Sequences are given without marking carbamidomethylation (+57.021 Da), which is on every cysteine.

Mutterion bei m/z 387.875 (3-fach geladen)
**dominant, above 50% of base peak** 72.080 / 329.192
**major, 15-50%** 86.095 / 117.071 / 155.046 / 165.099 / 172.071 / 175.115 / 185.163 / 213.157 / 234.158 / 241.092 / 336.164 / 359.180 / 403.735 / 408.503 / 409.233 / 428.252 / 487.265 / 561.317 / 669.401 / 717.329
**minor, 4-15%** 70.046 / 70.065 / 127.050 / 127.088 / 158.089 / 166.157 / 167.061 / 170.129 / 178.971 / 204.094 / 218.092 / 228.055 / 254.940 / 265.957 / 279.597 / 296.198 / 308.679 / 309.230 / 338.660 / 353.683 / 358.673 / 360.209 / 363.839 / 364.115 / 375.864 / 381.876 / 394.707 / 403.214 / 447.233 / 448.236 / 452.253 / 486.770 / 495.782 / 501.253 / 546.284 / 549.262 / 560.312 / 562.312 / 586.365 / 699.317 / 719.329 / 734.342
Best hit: GNSPHQLVPGR
Assignment confidence: confident, 99%
Formula: C49H80N18O15; Theoretical neutral mass: 1160.6051 Da; Intensity explained: 47%; Bonds covered: 5 of 10; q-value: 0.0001; Protein match: DNA-binding protein (HFX_2883, I3R8J3); Protein positions: 16-26; Observed mass: 1160.603 Da; Order not shown by the fragments: G1-N2, Q6-V8, P9-R11
Peak identities:
70.065,Imm-P
72.080,Imm-V
86.095,Imm-L/I
155.046,b2-NH3
165.099,y3++
172.071,b2
185.163,internal LV-CO
213.157,internal LV
241.092,b3-H2O
329.192,y3
358.673,b7-H2O++
381.876,p-H2O+++
403.735,y7++
452.253,y8++
486.770,y9-H2O++
487.265,y9-NH3++
495.782,y9++
669.401,y6
717.329,b7-NH3

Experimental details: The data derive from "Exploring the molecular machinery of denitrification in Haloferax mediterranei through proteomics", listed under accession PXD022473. Species: Haloferax mediterranei ATCC 33500. Sample conditions: strain: R-4 (ATCC 33500); material: membrane fraction (detergent micelles); genotype: wild type; treatment: anaerobic with 50 mM nitrate (denitrifying); time: 6 days anaerobic incubation; medium: 20% salt water with 0.5% yeast extract; extract: Triton X-100 solubilised membrane proteins; method: reversed-phase peptide LC, positive ESI QTOF, Auto MS/MS. Protein cleavage by trypsin. MS/MS fragmentation: CID.